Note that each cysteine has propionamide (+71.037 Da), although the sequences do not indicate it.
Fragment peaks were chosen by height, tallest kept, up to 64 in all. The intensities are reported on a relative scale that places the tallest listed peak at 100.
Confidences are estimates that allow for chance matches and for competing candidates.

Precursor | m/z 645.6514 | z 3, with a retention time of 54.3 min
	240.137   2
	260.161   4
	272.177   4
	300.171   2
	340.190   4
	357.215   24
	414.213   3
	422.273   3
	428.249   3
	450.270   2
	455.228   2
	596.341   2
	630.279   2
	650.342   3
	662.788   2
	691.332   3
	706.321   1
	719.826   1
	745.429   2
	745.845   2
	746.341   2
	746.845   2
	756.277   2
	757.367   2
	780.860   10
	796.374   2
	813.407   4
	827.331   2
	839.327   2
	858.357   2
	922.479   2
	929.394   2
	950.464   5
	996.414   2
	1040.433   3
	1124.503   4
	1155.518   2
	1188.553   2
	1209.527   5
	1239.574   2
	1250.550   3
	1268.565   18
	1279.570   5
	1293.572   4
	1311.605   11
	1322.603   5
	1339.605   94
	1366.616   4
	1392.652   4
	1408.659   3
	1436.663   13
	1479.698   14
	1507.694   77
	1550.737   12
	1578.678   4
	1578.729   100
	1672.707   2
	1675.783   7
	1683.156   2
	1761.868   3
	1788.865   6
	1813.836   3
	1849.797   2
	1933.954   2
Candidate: WLNVHYHCSGAPAAPLQ [99%]
PTMs: only the fixed ones
Monoisotopic mass: 1933.9257 Da
Mass error: +3.4 ppm
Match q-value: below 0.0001
Protein match: Calcium/calmodulin-dependent protein kinase type II subunit gamma (CAMK2G, Q13555)
Protein's organism: Homo sapiens
Precursor neutral mass: 1933.932 Da
Assigned peaks: 260.16 is y2; 357.22 is y3; 428.25 is y4; 596.34 is y6; 300.17 is b2; 414.21 is b3; 650.34 is b5; 813.41 is b6; 950.46 is b7; 1124.50 is b8; 1268.57 is b10; 1339.61 is b11; 1436.66 is b12; 1507.69 is b13; 1578.73 is b14; 1675.78 is b15; 1788.87 is b16; 340.19 is y3-NH3; 796.37 is b6-NH3; 1250.55 is b10-H2O; 780.86 is b14-H2O(2+); 272.18 is a2; 1311.61 is a11; 1408.66 is a12; 1479.70 is a13; 1550.74 is a14; 240.14 is internal-APA; 450.27 is internal-PAAPL

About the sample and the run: The origin of the sample is Homo sapiens. The sample: material: cerebral cortex; clinical group: chronic traumatic encephalopathy; extract: sarkosyl-insoluble fraction. Digestion was done with trypsin. Instrument used: timsTOF Pro.